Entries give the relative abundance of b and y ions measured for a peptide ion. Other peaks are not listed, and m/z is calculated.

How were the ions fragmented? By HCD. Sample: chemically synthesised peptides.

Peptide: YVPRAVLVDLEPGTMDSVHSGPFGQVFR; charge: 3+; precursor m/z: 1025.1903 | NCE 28
> 175.119 20% = y(1)
> 263.139 10% = b(2)
> 322.187 11% = y(2)
> 421.256 6% = y(3)
> 507.293 7% = b(9) 2+
> 516.293 3% = b(4)
> 563.835 3% = b(10) 2+
> 566.288 50% = y(10) 2+
> 606.336 11% = y(5)
> 615.823 5% = y(11) 2+
> 628.356 5% = b(11) 2+
> 659.339 16% = y(12) 2+
> 686.398 3% = b(6)
> 716.852 7% = y(13) 2+
> 782.372 7% = y(14) 2+
> 799.482 9% = b(7)
> 832.896 4% = y(15) 2+
> 850.457 22% = y(7)
> 861.407 4% = y(16) 2+
> 898.551 16% = b(8)
> 907.478 67% = y(8)
> 909.933 77% = y(17) 2+
> 974.455 6% = y(18) 2+
> 994.510 95% = y(9)
> 1013.578 67% = b(9)
> 1030.997 9% = y(19) 2+
> 1040.530 15% = b(19) 2+
> 1084.046 12% = b(20) 2+
> 1088.510 4% = y(20) 2+
> 1112.557 6% = b(21) 2+
> 1126.662 16% = b(10)
> 1131.569 61% = y(10)
> 1230.638 6% = y(11)
> 1234.618 3% = b(23) 2+
> 1255.704 100% = b(11)
> 1317.670 13% = y(12)
> 1409.779 4% = b(13)
> 1432.697 13% = y(13)
> 1510.826 4% = b(14)
> 1563.737 5% = y(14)
> 1756.894 8% = b(16)
> 1818.859 10% = y(17)
> 1942.994 10% = b(18)

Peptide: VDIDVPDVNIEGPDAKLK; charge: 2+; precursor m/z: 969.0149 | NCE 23
> 147.113 1% = y(1)
> 215.103 5% = b(2)
> 260.197 1% = y(2)
> 328.187 7% = b(3)
> 443.214 40% = b(4)
> 459.329 9% = y(4)
> 542.282 45% = b(5)
> 639.335 1% = b(6)
> 671.409 2% = y(6)
> 698.378 53% = y(13) 2+
> 728.430 12% = y(7)
> 747.912 28% = y(14) 2+
> 754.362 2% = b(7)
> 805.425 10% = y(15) 2+
> 853.430 4% = b(8)
> 857.473 8% = y(8)
> 861.967 38% = y(16) 2+
> 970.557 5% = y(9)
> 1080.557 2% = b(10)
> 1084.600 10% = y(10)
> 1183.668 6% = y(11)
> 1209.600 2% = b(11)
> 1298.695 2% = y(12)
> 1395.748 100% = y(13)
> 1478.701 2% = b(14)
> 1494.816 2% = y(14)
> 1609.843 2% = y(15)

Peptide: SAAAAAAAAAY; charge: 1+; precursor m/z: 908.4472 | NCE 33
> 230.114 16% = b(3)
> 301.151 38% = b(4)
> 372.188 45% = b(5)
> 443.225 98% = b(6)
> 514.262 100% = b(7)
> 585.299 83% = b(8)
> 656.336 34% = b(9)

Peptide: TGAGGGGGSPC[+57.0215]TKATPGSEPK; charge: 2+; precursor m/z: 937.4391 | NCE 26
> 244.166 72% = y(2)
> 373.208 8% = y(3)
> 460.240 12% = y(4)
> 602.253 21% = b(9)
> 614.314 92% = y(6)
> 636.816 9% = y(12) 2+
> 680.332 12% = y(13) 2+
> 708.843 8% = y(14) 2+
> 715.362 35% = y(7)
> 765.865 10% = y(16) 2+
> 786.399 27% = y(8)
> 794.375 20% = y(17) 2+
> 815.860 24% = b(19) 2+
> 822.886 53% = y(18) 2+
> 858.404 34% = y(19) 2+
> 886.915 23% = y(20) 2+
> 960.384 8% = b(12)
> 1088.479 18% = b(13)
> 1159.516 19% = b(14)
> 1175.573 10% = y(11)
> 1260.564 83% = b(15)
> 1272.625 100% = y(12)
> 1359.657 9% = y(13)
> 1473.700 8% = y(15)
> 1501.670 9% = b(18)
> 1630.713 74% = b(19)

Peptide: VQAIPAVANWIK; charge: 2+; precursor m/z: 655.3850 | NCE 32
> 147.113 1% = y(1)
> 228.134 59% = b(2)
> 260.197 1% = y(2)
> 299.171 100% = b(3)
> 412.255 5% = b(4)
> 446.276 5% = y(3)
> 449.761 5% = y(8) 2+
> 506.303 1% = y(9) 2+
> 560.319 6% = y(4)
> 631.356 7% = y(5)
> 679.414 1% = b(7)
> 730.425 4% = y(6)
> 801.462 3% = y(7)
> 864.494 1% = b(9)
> 898.515 89% = y(8)
> 1011.599 5% = y(9)
> 1082.636 15% = y(10)
> 1210.694 1% = y(11)

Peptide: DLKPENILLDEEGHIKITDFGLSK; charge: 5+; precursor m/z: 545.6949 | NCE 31
> 147.113 7% = y(1)
> 229.118 20% = b(2)
> 234.145 10% = y(2)
> 347.229 3% = y(3)
> 349.179 8% = b(6) 2+
> 357.213 3% = b(3)
> 404.250 5% = y(4)
> 405.721 4% = b(7) 2+
> 504.790 3% = y(9) 2+
> 551.319 17% = y(5)
> 561.332 4% = y(10) 2+
> 563.621 22% = y(15) 3+
> 583.309 12% = b(5)
> 601.316 36% = y(16) 3+
> 629.861 4% = y(11) 2+
> 639.011 11% = y(17) 3+
> 658.372 12% = y(12) 2+
> 666.346 6% = y(6)
> 722.893 15% = y(13) 2+
> 767.393 11% = y(7)
> 774.406 4% = b(20) 3+
> 787.415 35% = y(14) 2+
> 793.413 7% = b(21) 3+
> 810.436 26% = b(7)
> 844.928 100% = y(15) 2+
> 880.477 10% = y(8)
> 901.470 27% = y(16) 2+
> 1008.572 5% = y(9)

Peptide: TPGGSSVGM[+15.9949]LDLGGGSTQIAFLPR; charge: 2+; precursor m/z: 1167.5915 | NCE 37
> 175.119 26% = y(1)
> 199.108 16% = b(2)
> 256.129 12% = b(3)
> 272.172 87% = y(2)
> 313.151 16% = b(4)
> 385.256 35% = y(3)
> 400.183 14% = b(5)
> 487.215 14% = b(6)
> 532.324 33% = y(4)
> 586.283 9% = b(7)
> 603.361 56% = y(5)
> 643.305 6% = b(8)
> 716.445 21% = y(6)
> 790.340 3% = b(9)
> 844.504 15% = y(7)
> 903.424 3% = b(10)
> 924.488 2% = y(18) 2+
> 945.552 12% = y(8)
> 1018.451 5% = b(11)
> 1032.584 11% = y(9)
> 1089.605 20% = y(10)
> 1146.627 34% = y(11)
> 1203.648 100% = y(12)
> 1316.732 86% = y(13)
> 1431.759 47% = y(14)
> 1544.843 29% = y(15)
> 1748.900 4% = y(17)

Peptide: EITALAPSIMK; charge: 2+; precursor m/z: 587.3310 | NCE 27
> 147.113 4% = y(1)
> 243.134 30% = b(2)
> 278.153 6% = y(2)
> 288.165 1% = y(5) 2+
> 323.683 1% = y(6) 2+
> 344.182 9% = b(3)
> 391.237 2% = y(3)
> 415.219 13% = b(4)
> 415.744 1% = y(8) 2+
> 466.268 8% = y(9) 2+
> 478.269 2% = y(4)
> 522.810 1% = y(10) 2+
> 528.303 5% = b(5)
> 575.322 68% = y(5)
> 599.340 3% = b(6)
> 646.359 100% = y(6)
> 759.443 69% = y(7)
> 830.480 35% = y(8)
> 896.509 1% = b(9)
> 931.528 76% = y(9)
> 1044.612 1% = y(10)

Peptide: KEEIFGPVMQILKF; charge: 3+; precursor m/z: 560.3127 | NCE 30
> 166.086 31% = y(1)
> 258.145 3% = b(2)
> 260.678 1% = y(4) 2+
> 294.181 47% = y(2)
> 324.174 2% = b(5) 2+
> 324.708 2% = y(5) 2+
> 352.684 7% = b(6) 2+
> 387.187 4% = b(3)
> 390.228 14% = y(6) 2+
> 401.211 16% = b(7) 2+
> 407.265 22% = y(3)
> 450.745 4% = b(8) 2+
> 488.288 25% = y(8) 2+
> 500.271 24% = b(4)
> 516.265 4% = b(9) 2+
> 516.799 3% = y(9) 2+
> 520.349 23% = y(4)
> 580.294 10% = b(10) 2+
> 590.333 1% = y(10) 2+
> 636.836 6% = b(11) 2+
> 647.340 16% = b(5)
> 648.408 27% = y(5)
> 704.361 100% = b(6)
> 779.448 44% = y(6)
> 801.414 1% = b(7)
> 878.517 12% = y(7)
> 900.483 46% = b(8)
> 975.570 5% = y(8)
> 1031.523 8% = b(9)
> 1159.582 9% = b(10)
> 1272.666 5% = b(11)
> 1385.750 2% = b(12)

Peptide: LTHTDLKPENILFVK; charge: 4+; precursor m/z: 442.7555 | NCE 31
> 147.113 81% = y(1)
> 197.128 3% = y(3) 2+
> 215.139 5% = b(2)
> 246.181 53% = y(2)
> 253.670 4% = y(4) 2+
> 284.640 2% = b(5) 2+
> 352.198 16% = b(3)
> 383.868 1% = b(10) 3+
> 393.250 100% = y(3)
> 453.246 8% = b(4)
> 480.282 14% = y(8) 2+
> 506.334 77% = y(4)
> 518.277 18% = b(9) 2+
> 518.628 6% = y(13) 3+
> 544.329 1% = y(9) 2+
> 552.310 20% = y(14) 3+
> 568.273 32% = b(5)
> 575.299 39% = b(10) 2+
> 619.418 8% = y(5)
> 631.841 16% = b(11) 2+
> 658.385 3% = y(11) 2+
> 681.357 26% = b(6)
> 708.909 11% = y(12) 2+
> 733.461 5% = y(6)
> 809.452 9% = b(7)
> 862.503 3% = y(7)
> 959.556 21% = y(8)
> 1035.547 5% = b(9)
> 1149.590 4% = b(10)

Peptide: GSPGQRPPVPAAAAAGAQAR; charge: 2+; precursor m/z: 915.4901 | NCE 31
> 145.061 4% = b(2)
> 175.119 29% = y(1)
> 573.310 5% = y(6)
> 583.295 70% = b(6)
> 593.820 6% = b(13) 2+
> 624.346 26% = y(14) 2+
> 629.339 5% = b(14) 2+
> 702.397 5% = y(15) 2+
> 715.385 5% = y(8)
> 728.886 4% = b(17) 2+
> 786.422 4% = y(9)
> 843.463 11% = y(18) 2+
> 876.469 14% = b(9)
> 954.512 27% = y(11)
> 1115.596 5% = b(12)
> 1150.633 4% = y(13)
> 1247.686 100% = y(14)
> 1385.728 4% = b(16)
> 1655.861 9% = b(19)

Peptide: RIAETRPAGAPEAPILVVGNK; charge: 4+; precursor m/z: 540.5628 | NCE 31
> 147.113 9% = y(1)
> 261.156 3% = y(2)
> 318.177 9% = y(3)
> 318.182 9% = b(9) 3+
> 374.212 2% = b(11) 3+
> 417.246 22% = y(4)
> 420.271 34% = y(8) 2+
> 440.905 2% = b(13) 3+
> 455.790 2% = y(9) 2+
> 470.272 2% = b(4)
> 512.288 32% = b(10) 2+
> 516.314 20% = y(5)
> 625.336 76% = b(12) 2+
> 629.398 32% = y(6)
> 660.855 100% = b(13) 2+
> 742.482 8% = y(7)
> 765.923 20% = b(15) 2+
> 822.465 6% = b(16) 2+
> 839.535 13% = y(8)
> 910.572 1% = y(9)